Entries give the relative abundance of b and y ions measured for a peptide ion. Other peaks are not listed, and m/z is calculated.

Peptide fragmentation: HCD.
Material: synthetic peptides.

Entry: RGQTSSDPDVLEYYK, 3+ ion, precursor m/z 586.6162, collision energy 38
1) 147.113 -- 2400 = y(1)
2) 171.598 -- 100 = b(3)^2
3) 214.130 -- 800 = b(2)
4) 222.122 -- 200 = b(4)^2
5) 310.176 -- 3899 = y(2)
6) 342.188 -- 2100 = b(3)
7) 443.236 -- 2200 = b(4)
8) 473.239 -- 3301 = y(3)
9) 513.761 -- 1000 = y(8)^2
10) 522.241 -- 100 = b(10)^2
11) 530.268 -- 1400 = b(5)
12) 602.282 -- 2300 = y(4)
13) 617.300 -- 1500 = b(6)
14) 715.366 -- 2700 = y(5)
15) 732.327 -- 10000 = b(7)
16) 814.435 -- 2200 = y(6)
17) 929.461 -- 1700 = y(7)
18) 944.407 -- 3101 = b(9)
19) 1026.514 -- 900 = y(8)
20) 1043.475 -- 400 = b(10)

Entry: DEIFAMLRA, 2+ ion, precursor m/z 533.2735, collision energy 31
1) 245.077 -- 7798 = b(2)
2) 246.156 -- 400 = y(2)
3) 354.697 -- 100 = y(6)^2
4) 358.161 -- 1899 = b(3)
5) 359.240 -- 600 = y(3)
6) 411.239 -- 100 = y(7)^2
7) 490.281 -- 1899 = y(4)
8) 505.229 -- 200 = b(4)
9) 561.318 -- 5098 = y(5)
10) 708.386 -- 10000 = y(6)
11) 821.470 -- 2400 = y(7)

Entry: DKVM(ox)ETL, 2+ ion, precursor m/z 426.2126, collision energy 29
1) 132.102 -- 10000 = y(1)
2) 233.150 -- 4099 = y(2)
3) 244.129 -- 2600 = b(2)
4) 245.620 -- 400 = b(4)^2
5) 310.141 -- 1300 = b(5)^2
6) 343.198 -- 2000 = b(3)
7) 360.665 -- 3101 = b(6)^2
8) 362.192 -- 400 = y(3)
9) 490.233 -- 3601 = b(4)
10) 509.228 -- 200 = y(4)
11) 608.296 -- 200 = y(5)
12) 619.276 -- 5098 = b(5)
13) 720.323 -- 4299 = b(6)

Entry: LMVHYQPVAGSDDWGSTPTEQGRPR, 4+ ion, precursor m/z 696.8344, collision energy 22
1) 245.132 -- 200 = b(2)
2) 386.694 -- 800 = b(6)^2
3) 435.221 -- 2600 = b(7)^2
4) 457.897 -- 200 = y(12)^3
5) 470.752 -- 4099 = y(8)^2
6) 484.755 -- 2600 = b(8)^2
7) 520.273 -- 1801 = b(9)^2
8) 521.275 -- 700 = y(9)^2
9) 548.784 -- 500 = b(10)^2
10) 563.592 -- 200 = y(15)^3
11) 564.791 -- 700 = y(10)^2
12) 582.599 -- 500 = y(16)^3
13) 592.300 -- 300 = b(11)^2
14) 593.302 -- 4500 = y(11)^2
15) 606.279 -- 1300 = y(17)^3
16) 644.323 -- 200 = b(5)
17) 649.814 -- 300 = b(12)^2
18) 671.652 -- 1899 = y(19)^3
19) 686.342 -- 2500 = y(12)^2
20) 707.327 -- 300 = b(13)^2
21) 743.855 -- 1700 = y(13)^2
22) 772.381 -- 3201 = b(6)
23) 800.367 -- 500 = b(14)^2
24) 801.369 -- 1600 = y(14)^2
25) 828.877 -- 200 = b(15)^2
26) 844.885 -- 1200 = y(15)^2
27) 847.402 -- 400 = y(23)^3
28) 873.396 -- 5000 = y(16)^2
29) 891.082 -- 100 = y(24)^3
30) 908.914 -- 10000 = y(17)^2
31) 958.448 -- 300 = y(18)^2
32) 968.502 -- 1000 = b(8)
33) 1006.975 -- 300 = y(19)^2
34) 1039.539 -- 600 = b(9)
35) 1041.544 -- 100 = y(9)
36) 1096.561 -- 200 = b(10)
37) 1413.647 -- 200 = b(13)

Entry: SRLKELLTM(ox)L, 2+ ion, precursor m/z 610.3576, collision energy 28
1) 132.102 -- 500 = y(1)
2) 244.140 -- 500 = b(2)
3) 279.137 -- 6099 = y(2)
4) 357.224 -- 400 = b(3)
5) 364.227 -- 200 = b(6)^2
6) 380.185 -- 5400 = y(3)
7) 420.769 -- 600 = b(7)^2
8) 471.293 -- 1600 = b(8)^2
9) 485.319 -- 1500 = b(4)
10) 493.269 -- 1000 = y(4)
11) 544.810 -- 5601 = b(9)^2
12) 606.353 -- 600 = y(5)
13) 614.362 -- 2500 = b(5)
14) 727.446 -- 3701 = b(6)
15) 840.530 -- 10000 = b(7)
16) 863.491 -- 200 = y(7)
17) 941.578 -- 4500 = b(8)
18) 976.575 -- 400 = y(8)
19) 1088.613 -- 400 = b(9)

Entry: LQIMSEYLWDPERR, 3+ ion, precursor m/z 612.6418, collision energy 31
1) 166.114 -- 200 = y(2)^2
2) 175.119 -- 800 = y(1)
3) 242.150 -- 4500 = b(2)
4) 279.161 -- 900 = y(4)^2
5) 331.220 -- 800 = y(2)
6) 355.234 -- 500 = b(3)
7) 486.257 -- 200 = y(7)^2
8) 557.315 -- 3899 = y(4)
9) 567.788 -- 700 = y(8)^2
10) 632.309 -- 400 = y(9)^2
11) 672.342 -- 200 = y(5)
12) 675.826 -- 2300 = y(10)^2
13) 741.346 -- 5000 = y(11)^2
14) 797.888 -- 10000 = y(12)^2
15) 858.422 -- 100 = y(6)
16) 861.917 -- 900 = y(13)^2

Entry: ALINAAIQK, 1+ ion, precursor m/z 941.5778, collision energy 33
1) 147.113 -- 1100 = y(1)
2) 185.128 -- 2100 = b(2)
3) 275.171 -- 3000 = y(2)
4) 298.213 -- 1500 = b(3)
5) 388.255 -- 6201 = y(3)
6) 412.255 -- 1899 = b(4)
7) 459.293 -- 5000 = y(4)
8) 483.293 -- 7500 = b(5)
9) 530.330 -- 3101 = y(5)
10) 554.330 -- 10000 = b(6)
11) 644.373 -- 3501 = y(6)
12) 667.414 -- 2100 = b(7)
13) 757.457 -- 1600 = y(7)

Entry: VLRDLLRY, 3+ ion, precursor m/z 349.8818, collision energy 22
1) 242.648 -- 200 = b(4)^2
2) 338.182 -- 200 = y(2)
3) 418.243 -- 1700 = y(6)^2
4) 451.266 -- 600 = y(3)
5) 474.785 -- 10000 = y(7)^2
6) 484.288 -- 200 = b(4)
7) 564.350 -- 100 = y(4)
8) 597.372 -- 100 = b(5)

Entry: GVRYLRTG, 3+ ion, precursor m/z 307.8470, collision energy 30
1) 157.097 -- 100 = b(2)
2) 177.087 -- 1000 = y(2)
3) 223.640 -- 100 = y(4)^2
4) 295.176 -- 700 = b(5)^2
5) 313.198 -- 2100 = b(3)
6) 333.188 -- 4600 = y(3)
7) 383.222 -- 10000 = y(6)^2
8) 432.756 -- 3301 = y(7)^2
9) 446.272 -- 2800 = y(4)
10) 476.262 -- 400 = b(4)
11) 609.336 -- 2100 = y(5)

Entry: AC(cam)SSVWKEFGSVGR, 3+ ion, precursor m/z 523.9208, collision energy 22
1) 175.119 -- 200 = y(1)
2) 232.075 -- 2100 = b(2)
3) 232.140 -- 100 = y(2)
4) 311.669 -- 200 = y(6)^2
5) 319.107 -- 300 = b(3)
6) 331.209 -- 200 = y(3)
7) 418.241 -- 300 = y(4)
8) 440.238 -- 400 = y(8)^2
9) 474.716 -- 300 = b(8)^2
10) 475.262 -- 1200 = y(5)
11) 533.277 -- 1300 = y(9)^2
12) 548.250 -- 200 = b(9)^2
13) 582.812 -- 600 = y(10)^2
14) 622.331 -- 500 = y(6)
15) 626.328 -- 1600 = y(11)^2
16) 669.844 -- 10000 = y(12)^2
17) 691.287 -- 200 = b(6)
18) 749.859 -- 700 = y(13)^2
19) 751.373 -- 500 = y(7)
20) 879.468 -- 100 = y(8)
21) 948.424 -- 200 = b(8)

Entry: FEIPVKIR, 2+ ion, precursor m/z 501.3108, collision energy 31
1) 175.119 -- 300 = y(1)
2) 277.118 -- 5601 = b(2)
3) 288.203 -- 100 = y(2)
4) 306.713 -- 2300 = y(5)^2
5) 363.255 -- 900 = y(6)^2
6) 390.202 -- 200 = b(3)
7) 416.298 -- 400 = y(3)
8) 515.366 -- 600 = y(4)
9) 612.419 -- 10000 = y(5)
10) 725.503 -- 1700 = y(6)
11) 854.546 -- 500 = y(7)

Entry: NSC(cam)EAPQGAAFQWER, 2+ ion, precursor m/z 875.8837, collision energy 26
1) 175.119 -- 500 = y(1)
2) 202.082 -- 400 = b(2)
3) 304.162 -- 400 = y(2)
4) 362.113 -- 1200 = b(3)
5) 490.241 -- 800 = y(3)
6) 491.155 -- 1200 = b(4)
7) 562.193 -- 2000 = b(5)
8) 595.291 -- 1700 = y(10)^2
9) 618.299 -- 600 = y(4)
10) 630.810 -- 400 = y(11)^2
11) 765.368 -- 1100 = y(5)
12) 775.346 -- 500 = y(13)^2
13) 836.405 -- 1300 = y(6)
14) 907.442 -- 500 = y(7)
15) 915.362 -- 200 = b(9)
16) 964.464 -- 1400 = y(8)
17) 986.400 -- 200 = b(10)
18) 1092.522 -- 400 = y(9)
19) 1189.575 -- 10000 = y(10)
20) 1260.612 -- 2200 = y(11)
21) 1389.655 -- 700 = y(12)

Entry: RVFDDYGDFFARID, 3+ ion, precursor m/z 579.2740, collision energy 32
1) 134.045 -- 400 = y(1)
2) 247.129 -- 500 = y(2)
3) 256.177 -- 400 = b(2)
4) 311.171 -- 600 = y(5)^2
5) 384.706 -- 400 = y(6)^2
6) 403.230 -- 1400 = y(3)
7) 427.196 -- 200 = b(7)^2
8) 474.267 -- 7202 = y(4)
9) 518.272 -- 1400 = b(4)
10) 621.336 -- 8398 = y(5)
11) 633.299 -- 10000 = b(5)
12) 745.347 -- 700 = b(12)^2
13) 768.404 -- 3000 = y(6)
14) 796.362 -- 1200 = b(6)
15) 853.384 -- 1300 = b(7)
16) 883.431 -- 1100 = y(7)
17) 940.452 -- 1700 = y(8)
18) 968.411 -- 6802 = b(8)
19) 1115.479 -- 1000 = b(9)